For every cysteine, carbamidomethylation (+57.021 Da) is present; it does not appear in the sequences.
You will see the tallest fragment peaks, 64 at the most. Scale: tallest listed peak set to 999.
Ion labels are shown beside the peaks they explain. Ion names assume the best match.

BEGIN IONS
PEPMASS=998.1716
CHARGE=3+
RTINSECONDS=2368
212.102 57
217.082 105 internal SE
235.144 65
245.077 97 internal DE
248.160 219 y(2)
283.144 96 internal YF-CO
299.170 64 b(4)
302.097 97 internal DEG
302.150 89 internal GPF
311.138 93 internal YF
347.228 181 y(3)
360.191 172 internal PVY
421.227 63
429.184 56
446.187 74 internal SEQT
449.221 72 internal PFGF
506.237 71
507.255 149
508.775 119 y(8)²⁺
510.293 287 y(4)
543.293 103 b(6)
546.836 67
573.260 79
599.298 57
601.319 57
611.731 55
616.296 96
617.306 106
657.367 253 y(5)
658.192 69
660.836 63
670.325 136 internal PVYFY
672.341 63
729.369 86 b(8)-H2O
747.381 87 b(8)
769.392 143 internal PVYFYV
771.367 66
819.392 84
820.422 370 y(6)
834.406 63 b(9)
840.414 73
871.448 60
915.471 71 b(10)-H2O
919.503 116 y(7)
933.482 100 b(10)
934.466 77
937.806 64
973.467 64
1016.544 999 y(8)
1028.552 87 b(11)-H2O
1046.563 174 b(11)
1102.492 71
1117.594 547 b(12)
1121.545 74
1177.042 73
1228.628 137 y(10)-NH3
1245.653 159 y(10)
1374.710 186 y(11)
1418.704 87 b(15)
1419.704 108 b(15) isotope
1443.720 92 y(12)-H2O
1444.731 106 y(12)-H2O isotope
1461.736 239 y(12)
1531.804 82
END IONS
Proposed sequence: GALGPFGFSVLADEGLSEQTPVYFYVTK (confidence 99%)
Mods: none | Molecular formula: C141H206N30O42 | Calculated mass: 2991.4906 Da | Precursor mass error: +0.8 ppm | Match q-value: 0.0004 | Measured neutral mass: 2991.493 Da | Order not fixed by the main ion series: G1-G4, P5-F6, G7-F8, D13-G15, Q19-T20, T27-K28

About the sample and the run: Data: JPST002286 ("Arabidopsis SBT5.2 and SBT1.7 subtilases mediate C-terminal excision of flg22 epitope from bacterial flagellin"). Experimental condition: organism: Arabidopsis thaliana; strain: Columbia; material: native 2D gel piece of submerged culture medium; genotype: wild type; medium: B5 liquid medium with 1% sucrose; extract: in-gel Lys-C/trypsin digest. The digest was prepared with trypsin. These are HCD spectra acquired on Q Exactive.